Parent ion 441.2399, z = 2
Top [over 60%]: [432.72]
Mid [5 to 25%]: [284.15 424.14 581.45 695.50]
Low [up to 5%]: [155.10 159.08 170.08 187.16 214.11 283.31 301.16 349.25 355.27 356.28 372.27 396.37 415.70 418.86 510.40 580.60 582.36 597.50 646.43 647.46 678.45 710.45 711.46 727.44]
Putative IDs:
#1 WNANLQK[Label:13C(6)15N(2)] [firm, 99%]
Modifications: a heavy SILAC label on K7; Calculated mass: 880.4646 Da; Bond coverage: 5 of 6; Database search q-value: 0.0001; From protein: Large ribosomal subunit protein bL28 (rpmB, A6QGC4); Protein's organism: Staphylococcus aureus; Observed mass: 880.465 Da; Residues whose order the peaks leave open: L5-Q6
What each peak is: 396.37 is y3, 510.40 is y4, 581.45 is y5, 695.50 is y6, 301.16 is b2, 727.44 is b6, 284.15 is b2-17, 710.45 is b6-17, 432.72 is p-18^2

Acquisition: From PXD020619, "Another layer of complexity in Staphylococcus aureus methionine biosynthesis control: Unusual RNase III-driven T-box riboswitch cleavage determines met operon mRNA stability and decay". Organism(s): Staphylococcus aureus subsp. aureus str. Newman. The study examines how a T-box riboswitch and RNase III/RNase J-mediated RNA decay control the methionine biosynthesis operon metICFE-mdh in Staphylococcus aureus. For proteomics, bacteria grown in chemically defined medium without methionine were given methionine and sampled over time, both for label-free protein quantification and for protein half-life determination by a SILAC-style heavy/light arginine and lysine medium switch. The protease used was trypsin. Acquired with CID fragmentation. MS2 resolution: low (0.5 m/z tolerance).